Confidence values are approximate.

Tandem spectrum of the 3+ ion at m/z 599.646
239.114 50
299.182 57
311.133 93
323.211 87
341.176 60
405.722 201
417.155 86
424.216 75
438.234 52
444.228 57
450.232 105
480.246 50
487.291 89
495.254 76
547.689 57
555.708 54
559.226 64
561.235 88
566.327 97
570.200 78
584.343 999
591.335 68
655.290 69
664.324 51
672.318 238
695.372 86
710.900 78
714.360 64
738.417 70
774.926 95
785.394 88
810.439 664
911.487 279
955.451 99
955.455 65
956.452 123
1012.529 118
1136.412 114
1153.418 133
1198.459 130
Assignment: AC[Carbamidomethyl]QQALLTTPEPPKDK - probable
Formula: C77H129N21O26S
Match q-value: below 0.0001
Species: Caulobacter vibrioides
Measured neutral mass: 1795.916 Da
Order not fixed by the main ion series: A1-A5, P10-E11, P13-K16
Assigned peaks: 584.343 -> y5, 810.439 -> y7, 911.487 -> y8, 672.318 -> b6, 405.722 -> y7^2+, 1012.529 -> y9, 566.327 -> y5-18, 774.926 -> y14-17^2+, 487.291 -> y4, 785.394 -> b7, 323.211 -> int. PPK, 695.372 -> y6-18, 417.155 -> int. C[Carbamidomethyl]QQ, 710.900 -> y13-17^2+, 655.290 -> b6-17, 559.226 -> b5, 438.234 -> int. PPKD

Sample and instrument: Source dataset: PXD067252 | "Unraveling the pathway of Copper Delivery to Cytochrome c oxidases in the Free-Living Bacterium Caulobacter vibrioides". Species of origin: Caulobacter vibrioides NA1000. Sample details: strain: NA1000; material: whole cells. The sample was digested using trypsin. Acquired on timsTOF Pro.